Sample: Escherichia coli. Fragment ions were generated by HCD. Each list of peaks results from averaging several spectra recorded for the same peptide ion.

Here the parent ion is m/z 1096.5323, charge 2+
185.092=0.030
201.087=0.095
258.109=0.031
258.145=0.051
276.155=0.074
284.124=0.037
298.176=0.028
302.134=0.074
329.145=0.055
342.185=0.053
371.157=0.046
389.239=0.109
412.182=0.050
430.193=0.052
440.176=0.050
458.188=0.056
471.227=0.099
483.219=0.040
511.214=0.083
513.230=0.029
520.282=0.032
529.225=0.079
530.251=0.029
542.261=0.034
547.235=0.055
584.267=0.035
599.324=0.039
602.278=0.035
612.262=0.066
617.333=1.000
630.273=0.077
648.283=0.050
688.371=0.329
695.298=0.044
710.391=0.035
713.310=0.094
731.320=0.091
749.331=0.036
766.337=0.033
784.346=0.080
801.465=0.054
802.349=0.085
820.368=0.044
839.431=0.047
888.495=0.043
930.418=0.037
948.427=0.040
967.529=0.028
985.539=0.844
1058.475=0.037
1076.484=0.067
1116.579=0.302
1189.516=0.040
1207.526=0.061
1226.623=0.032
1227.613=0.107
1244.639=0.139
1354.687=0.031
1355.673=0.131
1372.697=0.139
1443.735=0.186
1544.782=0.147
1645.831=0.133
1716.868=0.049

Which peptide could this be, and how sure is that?
  AETSSATTAQQMPSLAPMLEK (prob. 0.99)

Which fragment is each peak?
y(2): 276.16
y(3): 389.24
y(4): 520.28
y(5): 617.33
y(6): 688.37
y(8): 888.50
y(9): 985.54
y(10): 1116.58
y(11): 1244.64
y(12): 1372.70
y(13): 1443.74
y(14): 1544.78
y(15): 1645.83
y(16): 1716.87
b(2): 201.09
b(3): 302.13
b(6): 547.24
b(7): 648.28
b(8): 749.33
b(9): 820.37
b(10): 948.43
b(11): 1076.48
b(12): 1207.53
y(2)-H2O: 258.15
y(5)-H2O: 599.32
y(9)-H2O: 967.53
y(11)-H2O: 1226.62
y(11)-NH3: 1227.61
y(12)-H2O: 1354.69
y(12)-NH3: 1355.67
b(3)-H2O: 284.12
b(4)-H2O: 371.16
b(5)-H2O: 458.19
b(6)-H2O: 529.23
b(7)-H2O: 630.27
b(8)-H2O: 731.32
b(10)-H2O: 930.42
b(11)-H2O: 1058.48
b(12)-H2O: 1189.52
int(PS): 185.09
int(PSL): 298.18
int(PML): 342.19
int(PMLE): 471.23

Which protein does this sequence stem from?
Periplasmic serine endoprotease DegP (degP, P0C0V0), residues 27 to 47.

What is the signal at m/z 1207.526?
It is b(12) at m/z 1207.526: the first 12 residues (AETSSATTAQQM), charge 1+.

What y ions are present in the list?
y2, y3, y4, y5, y6, y8, y9, y10, y11, y12, y13, y14, y15 and y16.

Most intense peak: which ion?
The peak at m/z 617.333 is assigned to y(5), which represents the last 5 residues (PMLEK), charge 1+.